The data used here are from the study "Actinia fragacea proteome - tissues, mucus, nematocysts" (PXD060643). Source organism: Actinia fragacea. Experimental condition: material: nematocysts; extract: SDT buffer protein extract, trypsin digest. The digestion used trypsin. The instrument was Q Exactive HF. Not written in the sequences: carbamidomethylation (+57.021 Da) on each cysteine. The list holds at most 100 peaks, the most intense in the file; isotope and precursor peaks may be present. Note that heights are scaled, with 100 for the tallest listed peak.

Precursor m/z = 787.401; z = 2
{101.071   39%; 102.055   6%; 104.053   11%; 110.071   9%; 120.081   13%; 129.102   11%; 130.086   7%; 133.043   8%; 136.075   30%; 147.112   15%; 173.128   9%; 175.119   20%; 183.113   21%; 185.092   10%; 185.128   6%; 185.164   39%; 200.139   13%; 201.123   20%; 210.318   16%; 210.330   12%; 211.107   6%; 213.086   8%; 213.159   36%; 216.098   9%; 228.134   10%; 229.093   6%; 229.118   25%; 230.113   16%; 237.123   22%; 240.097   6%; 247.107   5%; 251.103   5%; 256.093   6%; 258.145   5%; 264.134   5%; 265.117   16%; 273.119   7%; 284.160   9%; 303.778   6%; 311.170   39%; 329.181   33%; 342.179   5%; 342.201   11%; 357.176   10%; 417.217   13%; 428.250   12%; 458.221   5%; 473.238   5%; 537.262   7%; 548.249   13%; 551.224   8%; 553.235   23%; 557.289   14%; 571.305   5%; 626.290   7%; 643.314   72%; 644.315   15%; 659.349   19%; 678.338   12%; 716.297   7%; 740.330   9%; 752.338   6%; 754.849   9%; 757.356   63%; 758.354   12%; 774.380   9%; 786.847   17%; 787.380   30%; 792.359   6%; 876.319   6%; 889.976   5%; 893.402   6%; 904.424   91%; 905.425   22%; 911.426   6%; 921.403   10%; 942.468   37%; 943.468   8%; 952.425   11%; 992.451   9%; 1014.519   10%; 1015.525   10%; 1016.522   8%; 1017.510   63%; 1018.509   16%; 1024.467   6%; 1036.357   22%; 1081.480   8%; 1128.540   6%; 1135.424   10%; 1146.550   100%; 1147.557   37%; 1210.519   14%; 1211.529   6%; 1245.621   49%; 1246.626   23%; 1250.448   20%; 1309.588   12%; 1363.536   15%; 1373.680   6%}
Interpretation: VTQVELFNPENGAR (99%)
Mods: none; Chemical formula: C68H108N20O23; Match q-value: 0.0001; From protein: Cochlin-like isoform X1 (LOC116287970, A0A6P8H2C5); Protein positions: 128-141; Precursor neutral mass: 1572.787 Da
Fragment assignments: [(175.119, "y1+"), (417.217, "y4+"), (643.314, "y6+"), (757.356, "y7+"), (904.424, "y8+"), (1017.510, "y9+"), (1146.550, "y10+"), (1245.621, "y11+"), (1373.680, "y12+"), (201.123, "b2+"), (329.181, "b3+"), (428.250, "b4+"), (557.289, "b5+"), (626.290, "y6-NH3+"), (740.330, "y7-NH3+"), (1128.540, "y10-H2O+"), (678.338, "y12-H2O++"), (183.113, "b2-H2O+"), (311.170, "b3-H2O+"), (173.128, "a2+"), (200.139, "QV-CO internal"), (211.107, "VE-H2O internal"), (228.134, "QV internal"), (229.118, "VE internal"), (230.113, "TQ internal"), (342.201, "VEL internal"), (357.176, "QVE internal"), (458.221, "TQVE internal"), (101.071, "Imm-Q"), (102.055, "Imm-E"), (120.081, "Imm-F"), (644.315, "y6+ iso1"), (758.354, "y7+ iso1"), (905.425, "y8+ iso1"), (1018.509, "y9+ iso1"), (1147.557, "y10+ iso1"), (1246.626, "y11+ iso1")]